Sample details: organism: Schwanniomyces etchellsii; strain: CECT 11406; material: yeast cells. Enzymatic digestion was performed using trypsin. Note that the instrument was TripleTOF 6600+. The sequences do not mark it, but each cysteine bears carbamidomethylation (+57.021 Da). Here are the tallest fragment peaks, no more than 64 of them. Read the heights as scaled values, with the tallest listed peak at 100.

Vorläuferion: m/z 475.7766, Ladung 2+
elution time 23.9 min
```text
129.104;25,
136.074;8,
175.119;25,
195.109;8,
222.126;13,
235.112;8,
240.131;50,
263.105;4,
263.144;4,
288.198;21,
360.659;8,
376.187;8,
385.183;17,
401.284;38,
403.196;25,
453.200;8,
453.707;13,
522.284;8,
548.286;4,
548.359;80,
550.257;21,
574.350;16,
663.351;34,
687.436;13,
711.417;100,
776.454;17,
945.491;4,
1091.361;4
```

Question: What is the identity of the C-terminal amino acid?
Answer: Arginine, written R.

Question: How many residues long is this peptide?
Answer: Peptide length = 7 residues.

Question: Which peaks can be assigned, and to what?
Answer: 175.119 y1 +R; 288.198 y2 +L; 401.284 y3 +L; 548.359 y4 +F; 711.417 y5 +Y; 240.131 b2 +(pyro)-QK; 403.196 b3 +Y; 550.257 b4 +F; 663.351 b5 +L; 222.126 b2-H2O; 385.183 b3-H2O; 136.074 imm(Y)

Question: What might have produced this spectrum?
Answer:
* (pyro)-QKYFLLR: 0.99

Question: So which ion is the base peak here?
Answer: Identity of m/z 711.417: y5 - the last 5 residues (YFLLR), charge 1+.

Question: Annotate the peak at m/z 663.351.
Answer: The peak at m/z 663.351 is the ion b5, which here means the first 5 residues (QKYFL), charge 1+.

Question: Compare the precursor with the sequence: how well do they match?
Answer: Taking 475.7765 as the calculated m/z, the error equals +0.1 ppm.

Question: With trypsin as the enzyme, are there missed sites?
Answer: Missed sites: 1, after K2.